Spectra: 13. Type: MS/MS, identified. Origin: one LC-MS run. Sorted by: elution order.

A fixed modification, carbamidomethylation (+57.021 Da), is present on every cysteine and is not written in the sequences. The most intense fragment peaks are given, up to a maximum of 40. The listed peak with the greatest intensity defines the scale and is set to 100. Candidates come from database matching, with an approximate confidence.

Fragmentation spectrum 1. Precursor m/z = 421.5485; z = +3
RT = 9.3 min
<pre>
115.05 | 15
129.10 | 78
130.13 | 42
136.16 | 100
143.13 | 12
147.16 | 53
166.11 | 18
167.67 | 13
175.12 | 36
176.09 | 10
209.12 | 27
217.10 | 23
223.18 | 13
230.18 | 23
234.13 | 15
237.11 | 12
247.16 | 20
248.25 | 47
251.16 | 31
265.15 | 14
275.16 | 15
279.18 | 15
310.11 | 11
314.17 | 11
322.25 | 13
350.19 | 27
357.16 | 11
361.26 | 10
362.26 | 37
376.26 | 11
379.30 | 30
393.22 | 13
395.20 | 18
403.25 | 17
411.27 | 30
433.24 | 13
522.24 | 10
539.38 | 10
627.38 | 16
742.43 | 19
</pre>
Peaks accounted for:
147.16  y1 +K
248.25  y2 +T
411.27  y3 +Y
627.38  y5 +SE
314.17  y5++
742.43  y6 +D
379.30  b3 +KIH
362.26  b7++
129.10  y1-H2O
230.18  y2-H2O
361.26  b3-H2O
136.16  immonium Y
Possible peptides:
- KIHAADSEYTK, 99%
Error: -5.2 ppm
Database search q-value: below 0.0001
Protein match: GS catalytic domain-containing protein (AB1Y20_014018, A0AB34II45)
Species: Prymnesium parvum
Precursor neutral mass: 1261.624 Da
Stretches of unproven order: K1-H3

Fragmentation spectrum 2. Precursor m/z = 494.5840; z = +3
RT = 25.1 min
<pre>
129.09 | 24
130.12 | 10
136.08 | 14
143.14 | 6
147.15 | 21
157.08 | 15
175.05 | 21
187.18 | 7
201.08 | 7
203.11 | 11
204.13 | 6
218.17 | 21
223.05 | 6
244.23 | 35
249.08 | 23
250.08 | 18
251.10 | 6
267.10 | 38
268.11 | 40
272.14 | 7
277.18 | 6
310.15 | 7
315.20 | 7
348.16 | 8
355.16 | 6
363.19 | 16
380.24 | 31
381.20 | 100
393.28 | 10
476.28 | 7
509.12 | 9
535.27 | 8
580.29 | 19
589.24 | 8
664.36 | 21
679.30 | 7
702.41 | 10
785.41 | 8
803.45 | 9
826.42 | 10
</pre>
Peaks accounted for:
147.15  y1 +K
589.24  y5
702.41  y6 +L
803.45  y7 +T
267.10  b2 +(ac)-SH
381.20  b4 +GG
509.12  b6 +GA
580.29  b7 +A
679.30  b8 +V
129.09  y1-H2O
785.41  y7-H2O
393.28  y7-H2O++
249.08  b2-H2O
363.19  b4-H2O
Possible peptides:
- (ac)-SHGGGAAVTLNDGRK, 98%
Error: -5.4 ppm
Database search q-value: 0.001
Protein match: NADP-dependent oxidoreductase domain-containing protein (AB1Y20_017853, A0AB34JMG1)
Species: Prymnesium parvum
Precursor neutral mass: 1480.730 Da
Stretches of unproven order: S1-H2, G5-A6, N11-R14

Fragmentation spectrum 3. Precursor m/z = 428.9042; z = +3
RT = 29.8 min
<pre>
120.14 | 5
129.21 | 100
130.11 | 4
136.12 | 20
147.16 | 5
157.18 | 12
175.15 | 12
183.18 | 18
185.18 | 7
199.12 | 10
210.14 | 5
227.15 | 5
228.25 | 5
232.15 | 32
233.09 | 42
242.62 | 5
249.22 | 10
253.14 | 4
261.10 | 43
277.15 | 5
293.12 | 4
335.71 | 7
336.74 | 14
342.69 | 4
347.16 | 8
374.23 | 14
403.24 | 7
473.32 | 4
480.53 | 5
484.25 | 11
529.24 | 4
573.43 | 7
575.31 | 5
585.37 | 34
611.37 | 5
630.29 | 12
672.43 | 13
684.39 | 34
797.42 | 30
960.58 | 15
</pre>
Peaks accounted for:
175.15  y1 +R
232.15  y2 +G
347.16  y3 +D
484.25  y4 +H
242.62  y4++
585.37  y5 +T
293.12  y5++
684.39  y6 +V
342.69  y6++
797.42  y7 +I
960.58  y8 +Y
529.24  y9++ +P
228.25  b2 +KV
157.18  y1-H2O
210.14  b2-H2O
672.43  a6
136.12  immonium Y
Possible peptides:
- KVPYIVTHDGR, 99%
Error: -6.1 ppm
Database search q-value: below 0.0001
Protein match: 40S ribosomal protein S4 (AB1Y20_009861, A0AB34K5G3)
Species: Prymnesium parvum
Precursor neutral mass: 1283.691 Da
Stretches of unproven order: K1-V2

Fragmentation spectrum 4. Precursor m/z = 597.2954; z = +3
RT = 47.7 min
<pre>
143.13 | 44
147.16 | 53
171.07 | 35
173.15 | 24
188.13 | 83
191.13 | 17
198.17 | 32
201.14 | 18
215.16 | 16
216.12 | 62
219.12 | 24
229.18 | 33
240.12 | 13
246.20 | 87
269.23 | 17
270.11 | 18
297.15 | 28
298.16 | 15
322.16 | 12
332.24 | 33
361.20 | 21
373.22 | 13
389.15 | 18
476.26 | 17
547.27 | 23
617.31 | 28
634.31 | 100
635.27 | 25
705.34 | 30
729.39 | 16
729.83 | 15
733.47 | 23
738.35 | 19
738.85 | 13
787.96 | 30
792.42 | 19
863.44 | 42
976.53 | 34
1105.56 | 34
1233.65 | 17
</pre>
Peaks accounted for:
147.16  y1 +K
246.20  y2 +V
361.20  y3 +D
476.26  y4 +D
547.27  y5 +A
634.31  y6 +S
733.47  y7 +V
976.53  y9 +DQ
1105.56  y10 +E
1233.65  y11 +K
738.35  y13++ +EI
787.96  y14++ +V
216.12  b2 +NT
229.18  y2-NH3
729.39  y13-H2O++
198.17  b2-H2O
297.15  b3-H2O
188.13  a2
617.31  y11++ or y6-NH3
635.27  y6 isotope
Possible peptides:
- NTVEIKEDQVSADDVK, 99%
Error: -5.5 ppm
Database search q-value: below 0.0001
Protein match: Glucosylceramidase (AB1Y20_005708, A0AB34J2U4)
Species: Prymnesium parvum
Precursor neutral mass: 1788.864 Da
Stretches of unproven order: N1-T2, E4-I5, D8-Q9

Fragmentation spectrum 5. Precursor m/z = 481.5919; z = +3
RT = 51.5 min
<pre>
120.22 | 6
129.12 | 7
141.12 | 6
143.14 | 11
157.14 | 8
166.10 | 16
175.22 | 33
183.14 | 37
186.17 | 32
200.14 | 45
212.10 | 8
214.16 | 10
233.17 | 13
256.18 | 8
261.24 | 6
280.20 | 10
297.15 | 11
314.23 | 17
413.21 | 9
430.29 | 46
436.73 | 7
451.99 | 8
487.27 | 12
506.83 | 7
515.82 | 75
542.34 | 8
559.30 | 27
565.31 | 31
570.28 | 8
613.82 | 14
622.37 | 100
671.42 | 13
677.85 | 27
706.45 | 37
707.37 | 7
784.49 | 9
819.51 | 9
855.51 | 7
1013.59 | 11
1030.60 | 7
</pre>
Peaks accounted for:
175.22  y1 +R
166.10  y2++ +R
430.29  y3 +V
559.30  y4 +E
280.20  y4++
436.73  y7++ +ALE
487.27  y8++ +T
1030.60  y9 +G
515.82  y9++
565.31  y10++ +V
622.37  y11++ +N
200.14  b2 +AQ
314.23  b3 +N
413.21  b4 +V
157.14  y1-H2O
542.34  y4-NH3
671.42  y5-NH3
784.49  y6-NH3
855.51  y7-NH3
506.83  y9-H2O++
183.14  b2-NH3
297.15  b3-NH3
613.82  y11-NH3++ or y11-H2O++
677.85  y12-NH3++ or y12-H2O++
1013.59  b10 or y9-NH3
Possible peptides:
- AQNVGTALEEVRR, 99%
Error: -6.8 ppm
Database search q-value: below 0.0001
Protein match: Uncharacterized protein (AB1Y20_003908, A0AB34J558)
Species: Prymnesium parvum
Precursor neutral mass: 1441.754 Da
Stretches of unproven order: A1-Q2, A7-E9

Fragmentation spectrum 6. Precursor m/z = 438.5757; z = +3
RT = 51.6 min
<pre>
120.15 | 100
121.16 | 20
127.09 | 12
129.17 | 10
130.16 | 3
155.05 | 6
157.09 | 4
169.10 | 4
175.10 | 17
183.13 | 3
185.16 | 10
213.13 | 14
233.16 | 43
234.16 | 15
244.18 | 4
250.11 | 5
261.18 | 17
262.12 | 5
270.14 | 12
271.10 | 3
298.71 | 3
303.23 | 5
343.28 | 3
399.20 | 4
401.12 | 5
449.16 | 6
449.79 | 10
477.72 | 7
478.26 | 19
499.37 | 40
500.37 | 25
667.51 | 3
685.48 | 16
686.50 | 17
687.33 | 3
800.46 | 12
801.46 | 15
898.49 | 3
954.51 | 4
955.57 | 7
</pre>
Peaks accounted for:
175.10  y1 +R
303.23  y2 +K
499.37  y4 +PV
250.11  y4++
685.48  y6 +GE
343.28  y6++
800.46  y7 +D
449.16  y8++ +P
954.51  y9 +G
477.72  y9++
261.18  b2 +FL
686.50  b7
157.09  y1-H2O
667.51  y6-H2O
233.16  a2
120.15  immonium F
687.33  b7 isotope
Possible peptides:
- FLVGPDGEPVKR, 99%
Error: -6.6 ppm
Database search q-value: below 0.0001
Protein match: Glutathione peroxidase (AB1Y20_021876, A0AB34JJK8)
Species: Prymnesium parvum
Precursor neutral mass: 1312.705 Da
Stretches of unproven order: F1-L2, P9-V10

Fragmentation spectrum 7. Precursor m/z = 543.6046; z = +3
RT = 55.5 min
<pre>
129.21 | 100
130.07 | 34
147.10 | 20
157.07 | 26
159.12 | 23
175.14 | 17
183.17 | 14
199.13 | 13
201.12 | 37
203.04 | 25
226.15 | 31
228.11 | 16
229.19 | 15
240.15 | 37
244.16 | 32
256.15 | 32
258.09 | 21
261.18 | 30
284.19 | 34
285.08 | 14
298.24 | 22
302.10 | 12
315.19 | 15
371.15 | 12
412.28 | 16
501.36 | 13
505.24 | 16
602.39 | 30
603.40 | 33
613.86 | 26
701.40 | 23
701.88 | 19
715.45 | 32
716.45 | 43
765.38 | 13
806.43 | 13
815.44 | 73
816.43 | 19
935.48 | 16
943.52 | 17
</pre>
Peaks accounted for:
147.10  y1 +K
261.18  y2 +N
806.43  y6
935.48  y7 +E
701.40  y11++
765.38  y12++ +K
228.11  b2 +VK
412.28  b7++
129.21  y1-H2O
505.24  y4 or b8++
159.12  immonium W
Possible peptides:
- VKEVTHEWDLMNK, 99%
Error: -6.7 ppm
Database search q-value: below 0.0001
Precursor neutral mass: 1627.792 Da
Stretches of unproven order: E3-H6, W8-M11

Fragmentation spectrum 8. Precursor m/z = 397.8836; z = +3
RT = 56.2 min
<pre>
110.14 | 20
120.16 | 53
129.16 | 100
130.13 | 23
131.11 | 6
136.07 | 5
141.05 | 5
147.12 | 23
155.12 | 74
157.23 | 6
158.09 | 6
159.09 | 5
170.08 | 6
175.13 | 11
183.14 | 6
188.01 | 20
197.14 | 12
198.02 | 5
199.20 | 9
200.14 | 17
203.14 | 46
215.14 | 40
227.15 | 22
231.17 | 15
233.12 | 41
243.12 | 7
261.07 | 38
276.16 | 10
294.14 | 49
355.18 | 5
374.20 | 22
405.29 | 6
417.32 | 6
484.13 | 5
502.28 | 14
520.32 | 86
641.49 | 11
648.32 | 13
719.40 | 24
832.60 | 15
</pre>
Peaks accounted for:
147.12  y1 +K
294.14  y2 +F
520.32  y4 +PE
648.32  y5 +K
719.40  y6 +A
832.60  y7 +L
231.17  b2 +VM
129.16  y1-H2O
276.16  y2-H2O
405.29  y3-H2O
502.28  y4-H2O
203.14  a2
120.16  immonium F
Possible peptides:
- VMELAKPEFK, 99%
Error: -6.7 ppm
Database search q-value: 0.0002
Precursor neutral mass: 1190.629 Da
Stretches of unproven order: V1-M2, P7-E8

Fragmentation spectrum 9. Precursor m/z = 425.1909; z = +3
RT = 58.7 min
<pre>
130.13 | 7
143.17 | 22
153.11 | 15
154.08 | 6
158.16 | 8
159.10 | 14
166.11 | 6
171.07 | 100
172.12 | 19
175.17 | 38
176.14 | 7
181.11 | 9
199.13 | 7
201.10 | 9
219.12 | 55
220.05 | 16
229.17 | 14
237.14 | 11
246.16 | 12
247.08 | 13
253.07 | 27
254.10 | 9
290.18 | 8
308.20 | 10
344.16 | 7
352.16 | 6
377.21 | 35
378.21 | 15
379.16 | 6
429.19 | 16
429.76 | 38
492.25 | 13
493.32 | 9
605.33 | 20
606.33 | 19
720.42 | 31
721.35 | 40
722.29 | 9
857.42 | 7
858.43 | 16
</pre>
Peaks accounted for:
175.17  y1 +R
246.16  y2 +A
377.21  y3 +M
492.25  y4 +D
605.33  y5 +L
720.42  y6 +D
857.42  y7 +H
429.19  y7++
247.08  b2 +DM
158.16  y1-NH3
219.12  a2
290.18  a3
229.17  y2-NH3 or b2-H2O
Possible peptides:
- DMAVHDLDMAR, 99%
Error: -6.4 ppm
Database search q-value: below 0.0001
Precursor neutral mass: 1272.551 Da
Stretches of unproven order: D1-M2, A3-V4

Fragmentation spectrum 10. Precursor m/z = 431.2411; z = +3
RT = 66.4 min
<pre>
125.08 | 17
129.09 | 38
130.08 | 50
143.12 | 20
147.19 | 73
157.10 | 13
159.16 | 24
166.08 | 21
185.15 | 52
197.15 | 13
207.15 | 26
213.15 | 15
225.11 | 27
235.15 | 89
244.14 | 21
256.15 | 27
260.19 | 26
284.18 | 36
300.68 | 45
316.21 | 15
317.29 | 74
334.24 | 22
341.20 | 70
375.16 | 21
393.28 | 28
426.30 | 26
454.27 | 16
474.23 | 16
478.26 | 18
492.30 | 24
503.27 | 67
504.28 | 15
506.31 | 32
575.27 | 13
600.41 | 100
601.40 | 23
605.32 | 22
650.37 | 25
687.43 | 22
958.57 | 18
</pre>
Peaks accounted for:
147.19  y1 +K
260.19  y2 +I
317.29  y3 +G
503.27  y4 +W
600.41  y5 +P
300.68  y5++
687.43  y6 +S
958.57  y9 +SAL
197.15  b2 +VP
334.24  b3 +H
492.30  b5 +SA
605.32  b6 +L
129.09  y1-H2O
316.21  b3-H2O
474.23  b5-H2O
393.28  a4
159.16  immonium W
504.28  y4 isotope
601.40  y5 isotope
Possible peptides:
- VPHSALSPWGIK, 99%
Error: -5.4 ppm
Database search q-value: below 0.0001
Protein match: Beta-mannosidase (AB1Y20_002915, A0AB34JBR4)
Species: Prymnesium parvum
Precursor neutral mass: 1290.701 Da
Stretches of unproven order: V1-P2, S4-A5

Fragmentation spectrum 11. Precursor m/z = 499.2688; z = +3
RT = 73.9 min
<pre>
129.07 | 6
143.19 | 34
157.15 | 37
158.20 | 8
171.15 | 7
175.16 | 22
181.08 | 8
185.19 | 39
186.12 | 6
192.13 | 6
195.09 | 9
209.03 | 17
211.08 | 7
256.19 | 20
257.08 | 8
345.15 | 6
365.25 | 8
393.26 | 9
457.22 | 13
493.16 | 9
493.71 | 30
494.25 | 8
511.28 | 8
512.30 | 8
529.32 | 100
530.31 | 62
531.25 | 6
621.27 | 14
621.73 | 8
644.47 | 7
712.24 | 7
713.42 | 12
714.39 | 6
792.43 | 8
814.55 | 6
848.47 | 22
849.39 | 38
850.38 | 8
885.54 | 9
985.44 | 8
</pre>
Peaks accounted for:
175.16  y1 +R
345.15  y3 +AV
529.32  y5 +PS
644.47  y6 +D
848.47  y8 +GF
985.44  y9 +H
621.27  y12++ +ALA
143.19  b2 +AA
157.15  y1-H2O
512.30  y5-NH3
256.19  b3 or y2-H2O
Possible peptides:
- AAIALAHGFDPSAVR, 99%
Error: -6.5 ppm
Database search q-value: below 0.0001
Precursor neutral mass: 1494.785 Da
Stretches of unproven order: A4-A6, G8-F9, P11-S12, A13-V14

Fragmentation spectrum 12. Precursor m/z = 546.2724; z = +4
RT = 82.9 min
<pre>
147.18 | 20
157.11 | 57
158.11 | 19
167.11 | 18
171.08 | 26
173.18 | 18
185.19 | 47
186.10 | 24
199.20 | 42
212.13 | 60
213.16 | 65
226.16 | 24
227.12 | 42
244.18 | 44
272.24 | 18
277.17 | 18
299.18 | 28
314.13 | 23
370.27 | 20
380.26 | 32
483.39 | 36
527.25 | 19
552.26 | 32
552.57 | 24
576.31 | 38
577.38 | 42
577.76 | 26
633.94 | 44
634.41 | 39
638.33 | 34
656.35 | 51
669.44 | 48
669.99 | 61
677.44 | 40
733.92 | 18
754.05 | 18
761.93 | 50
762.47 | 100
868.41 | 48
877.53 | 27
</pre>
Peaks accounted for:
147.18  y1 +K
244.18  y2 +P
576.31  y5 +GFK
677.44  y6 +T
877.53  y8 +SL
552.26  y10++ +PE
380.26  b3 +ELH
527.25  b4 +F
656.35  b5 +E
868.41  b7 +PD
483.39  b8++ +P
226.16  y2-H2O
638.33  b5-H2O
Possible peptides:
- ELHFEPDPNPESLTGFKPK, 99%
Error: -6.3 ppm
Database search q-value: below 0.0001
Protein match: Cation-transporting P-type ATPase N-terminal domain-containing protein (AB1Y20_012742, A0AB34IM98)
Species: Prymnesium parvum
Precursor neutral mass: 2181.060 Da
Stretches of unproven order: E1-H3, P6-D7, P10-E11, S12-L13, G15-K17

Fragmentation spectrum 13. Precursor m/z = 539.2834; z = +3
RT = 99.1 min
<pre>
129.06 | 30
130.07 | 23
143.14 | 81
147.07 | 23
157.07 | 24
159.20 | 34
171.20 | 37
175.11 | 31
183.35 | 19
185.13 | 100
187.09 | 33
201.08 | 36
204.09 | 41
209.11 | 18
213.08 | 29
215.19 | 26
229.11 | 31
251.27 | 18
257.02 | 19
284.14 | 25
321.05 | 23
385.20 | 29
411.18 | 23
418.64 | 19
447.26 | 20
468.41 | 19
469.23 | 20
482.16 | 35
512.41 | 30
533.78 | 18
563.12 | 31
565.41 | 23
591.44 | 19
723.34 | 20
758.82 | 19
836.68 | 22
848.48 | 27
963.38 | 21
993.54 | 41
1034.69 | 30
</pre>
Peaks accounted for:
147.07  y1 +K
204.09  y2 +G
482.16  y4 +MF
993.54  y9
758.82  y13++
213.08  b2 +VL
129.06  y1-H2O
185.13  a2
187.09  y2-NH3 or b3++
Possible peptides:
- VLCLHGINLNMFGK, 99%
Error: -5.6 ppm
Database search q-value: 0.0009
Protein match: 3-dehydroquinate dehydratase (AB1Y20_002462, A0AB34J953)
Species: Prymnesium parvum
Precursor neutral mass: 1614.828 Da
Stretches of unproven order: C3-H5, G6-N10, M11-F12

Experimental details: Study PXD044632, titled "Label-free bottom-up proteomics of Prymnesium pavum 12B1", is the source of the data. The sample analysed here came from Prymnesium parvum. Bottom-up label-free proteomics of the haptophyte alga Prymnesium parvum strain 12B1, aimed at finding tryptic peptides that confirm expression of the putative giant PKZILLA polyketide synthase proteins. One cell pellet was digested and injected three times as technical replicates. The peptides come from proteins digested with trypsin. Recorded with HCD fragmentation (instrument: Orbitrap Fusion). Fragment tolerance: 0.5 m/z.